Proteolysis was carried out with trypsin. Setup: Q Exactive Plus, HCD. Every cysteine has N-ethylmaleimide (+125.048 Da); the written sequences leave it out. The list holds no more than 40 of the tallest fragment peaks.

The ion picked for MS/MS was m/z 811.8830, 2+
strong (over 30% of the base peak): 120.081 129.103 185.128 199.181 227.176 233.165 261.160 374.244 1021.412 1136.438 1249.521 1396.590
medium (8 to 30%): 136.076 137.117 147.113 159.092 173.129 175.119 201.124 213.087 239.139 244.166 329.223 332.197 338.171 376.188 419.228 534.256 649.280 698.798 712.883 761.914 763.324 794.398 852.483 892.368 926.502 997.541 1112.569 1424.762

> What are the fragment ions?
- y9, 1136.438
- b2, 227.176
- a2, 199.181
- immonium F, 120.081
- b3, 374.244
- y10, 1249.521
- y11, 1396.590
- int(LF-28), 233.165
- y8, 1021.412
- y1, 185.128
- int(LF), 261.160
- y7, 892.368
- y6, 763.324
- int(FLD), 376.188
- y11^2, 698.798
- y3, 419.228
- y2, 332.197
- y4, 534.256
- y5, 649.280

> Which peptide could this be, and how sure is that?
#1 LLFLDEENDDSFR(+10.01), 99%